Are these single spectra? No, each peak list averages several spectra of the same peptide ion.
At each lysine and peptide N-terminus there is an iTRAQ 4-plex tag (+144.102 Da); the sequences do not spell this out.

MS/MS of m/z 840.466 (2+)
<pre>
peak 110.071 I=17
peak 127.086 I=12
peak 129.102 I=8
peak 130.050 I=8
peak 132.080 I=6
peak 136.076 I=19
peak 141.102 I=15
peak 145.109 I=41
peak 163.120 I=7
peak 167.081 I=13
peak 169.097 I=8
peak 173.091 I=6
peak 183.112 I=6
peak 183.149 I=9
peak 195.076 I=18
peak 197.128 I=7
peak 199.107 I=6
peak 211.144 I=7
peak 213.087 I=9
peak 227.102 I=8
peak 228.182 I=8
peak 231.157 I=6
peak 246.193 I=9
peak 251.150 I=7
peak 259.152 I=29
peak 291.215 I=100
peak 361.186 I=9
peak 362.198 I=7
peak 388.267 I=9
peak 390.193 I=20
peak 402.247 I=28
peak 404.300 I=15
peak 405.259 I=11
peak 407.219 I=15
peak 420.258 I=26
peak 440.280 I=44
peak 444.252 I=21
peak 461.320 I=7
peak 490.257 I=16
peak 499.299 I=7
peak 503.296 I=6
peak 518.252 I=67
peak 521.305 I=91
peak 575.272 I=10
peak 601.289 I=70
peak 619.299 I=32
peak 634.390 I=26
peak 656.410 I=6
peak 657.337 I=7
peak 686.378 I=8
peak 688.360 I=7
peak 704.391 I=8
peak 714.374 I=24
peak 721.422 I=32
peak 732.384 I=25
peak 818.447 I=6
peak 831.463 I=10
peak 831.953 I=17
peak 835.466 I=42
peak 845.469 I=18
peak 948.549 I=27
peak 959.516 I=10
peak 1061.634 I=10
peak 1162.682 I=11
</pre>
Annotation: 291.22 [y1]; 420.26 [y2]; 521.31 [y3]; 634.39 [y4]; 721.42 [y5]; 835.47 [y6]; 948.55 [y7]; 1061.63 [y8]; 1162.68 [y9]; 259.15 [b1]; 390.19 [b2]; 518.25 [b3]; 619.30 [b4]; 732.38 [b5]; 845.47 [b6]; 959.52 [b7]; 402.25 [y2-H2O]; 503.30 [y3-H2O]; 704.39 [y5-NH3]; 601.29 [b4-H2O]; 714.37 [b5-H2O]; 231.16 [a1]; 362.20 [a2]; 490.26 [a3]; 831.46 [prec-H2O^2+]; 831.95 [prec-NH3^2+]; 145.11 [tag ion]
Best hit: NMQTLLNSITEK
P(correct): 99%
Modifications: only the fixed ones | Formula: C66[13C]6H126N18[15N]2O23S

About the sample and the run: Sample: Plasmodium falciparum. Spectra were acquired by HCD fragmentation.